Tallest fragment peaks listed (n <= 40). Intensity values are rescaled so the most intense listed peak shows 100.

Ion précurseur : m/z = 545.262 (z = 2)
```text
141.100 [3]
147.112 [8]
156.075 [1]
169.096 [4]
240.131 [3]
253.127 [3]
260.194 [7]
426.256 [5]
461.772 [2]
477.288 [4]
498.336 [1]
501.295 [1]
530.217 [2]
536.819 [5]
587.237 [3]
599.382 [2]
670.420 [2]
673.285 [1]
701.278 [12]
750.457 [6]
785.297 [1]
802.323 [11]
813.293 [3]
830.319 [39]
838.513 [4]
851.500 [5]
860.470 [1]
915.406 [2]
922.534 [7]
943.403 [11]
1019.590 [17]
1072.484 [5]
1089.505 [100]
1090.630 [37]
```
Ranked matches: {"RDEEGNEIK": "99%"}
Calculated monoisotopic mass: 1088.5098 Da | Cleavages seen: 5 of 8 | Protein: RNA polymerase-associated protein LEO1 (LEO1, Q8WVC0) | Residues: 426-434 | Species: Homo sapiens | Observed mass: 1088.509 Da | Order not shown by the fragments: R1-E4
Peak annotations: [(147.11, "y1"), (260.19, "y2"), (530.22, "b4"), (587.24, "b5"), (701.28, "b6"), (830.32, "b7"), (943.40, "b8"), (813.29, "b7-NH3"), (673.29, "a6"), (802.32, "a7"), (915.41, "a8"), (1089.51, "precursor")]

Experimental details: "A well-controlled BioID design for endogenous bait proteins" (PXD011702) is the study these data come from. Sampled organism(s): Homo sapiens. Recorded for this sample: strain: HCT116; material: cells; treatment: doxorubicin and biotin; dose: doxorubicin 1 µM; biotin 50 µM; time: 24 h; medium: McCoy's 5A with dialyzed FBS; extract: streptavidin enrichment of biotinylated proteins. Enzyme: trypsin. Which instrument? Q Exactive. Note that fragments of known charge are reported as if singly charged.